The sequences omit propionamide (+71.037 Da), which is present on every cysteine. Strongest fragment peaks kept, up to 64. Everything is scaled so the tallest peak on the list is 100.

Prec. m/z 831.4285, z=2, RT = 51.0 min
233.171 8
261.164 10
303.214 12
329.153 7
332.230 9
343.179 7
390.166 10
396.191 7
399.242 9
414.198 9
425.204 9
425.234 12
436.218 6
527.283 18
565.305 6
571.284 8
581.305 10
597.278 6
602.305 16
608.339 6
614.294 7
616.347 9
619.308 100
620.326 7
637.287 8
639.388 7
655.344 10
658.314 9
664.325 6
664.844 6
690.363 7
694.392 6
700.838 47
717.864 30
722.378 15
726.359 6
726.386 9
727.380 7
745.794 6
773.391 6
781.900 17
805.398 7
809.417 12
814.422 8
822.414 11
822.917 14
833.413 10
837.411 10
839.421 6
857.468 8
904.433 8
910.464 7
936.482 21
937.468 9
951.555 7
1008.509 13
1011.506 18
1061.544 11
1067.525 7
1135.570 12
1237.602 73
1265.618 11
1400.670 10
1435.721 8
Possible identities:
#1 VQGLEQAVDNFEGKK (prob. 0.99)
Explained intensity: 24%
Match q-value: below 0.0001
Source protein: BAG family molecular chaperone regulator 3 (BAG3, O95817)
Position in protein: 432-446
Neutral mass: 1660.842 Da
Ions assigned: 717.864 y13^2, 936.482 y8, 527.283 b5, 781.900 y14^2, 722.378 y6, 822.917 p-17^2, 1135.570 y10, 822.414 p-18^2, 837.411 y7, 655.344 b6, 414.198 internal-QAVD, 332.230 y3, 726.386 b7, 608.339 y5, 773.391 y14-17^2

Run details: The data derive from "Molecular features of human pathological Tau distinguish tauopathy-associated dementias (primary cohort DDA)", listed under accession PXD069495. The analysed material came from Homo sapiens. The proteins were cleaved with trypsin. MS used: timsTOF Pro.